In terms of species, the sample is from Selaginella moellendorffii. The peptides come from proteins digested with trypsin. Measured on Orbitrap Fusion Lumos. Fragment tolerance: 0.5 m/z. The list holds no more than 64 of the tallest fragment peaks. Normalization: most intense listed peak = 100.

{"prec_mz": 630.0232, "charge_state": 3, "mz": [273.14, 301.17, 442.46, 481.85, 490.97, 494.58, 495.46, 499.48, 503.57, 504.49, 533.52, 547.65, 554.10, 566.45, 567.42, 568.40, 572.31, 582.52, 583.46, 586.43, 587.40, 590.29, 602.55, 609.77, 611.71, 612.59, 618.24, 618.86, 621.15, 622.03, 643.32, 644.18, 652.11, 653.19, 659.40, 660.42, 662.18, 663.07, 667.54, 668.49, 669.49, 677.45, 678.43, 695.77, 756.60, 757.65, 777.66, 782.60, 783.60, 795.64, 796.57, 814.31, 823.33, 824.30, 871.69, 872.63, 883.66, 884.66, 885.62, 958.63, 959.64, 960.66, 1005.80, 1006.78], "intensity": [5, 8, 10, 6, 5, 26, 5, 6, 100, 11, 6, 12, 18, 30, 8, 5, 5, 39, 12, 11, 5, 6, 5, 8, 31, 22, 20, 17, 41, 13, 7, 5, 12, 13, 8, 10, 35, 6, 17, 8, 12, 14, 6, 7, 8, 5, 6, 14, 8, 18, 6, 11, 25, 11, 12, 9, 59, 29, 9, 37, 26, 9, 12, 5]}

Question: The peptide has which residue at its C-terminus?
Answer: Lysine (K)

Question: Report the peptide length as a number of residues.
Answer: 18 residues in total.

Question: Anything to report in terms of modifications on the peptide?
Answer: Modifications to report: none.

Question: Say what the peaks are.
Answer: 503.57 is y9^2, 883.66 is b9, 662.18 is b13^2, 611.71 is b12^2, 566.45 is y5, 884.66 is b9+i, 494.58 is y9-H2O^2, 823.33 is b16^2, 795.64 is y7, 554.10 is y10^2, 667.54 is y6, 782.60 is b8, 653.19 is b13-H2O^2, 547.65 is b11^2, 871.69 is b17^2 or y17-H2O^2, 1005.80 is y9, 652.11 is y12^2, 586.43 is b6, 814.31 is b16-H2O^2, 442.46 is b9^2, 567.42 is y5+i, 668.49 is y6+i, 783.60 is b8+i, 695.77 is y13^2, 796.57 is y7+i, 499.48 is b5, 777.66 is y7-H2O, 1006.78 is y9+i, 490.97 is b10^2, 602.55 is b12-H2O^2, 587.40 is b6+i

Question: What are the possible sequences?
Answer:
- KVEAASPVTPIQTPPQPK (confidence 0.99)

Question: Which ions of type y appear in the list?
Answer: y5, y6, y7, y9, y10, y12 and y13.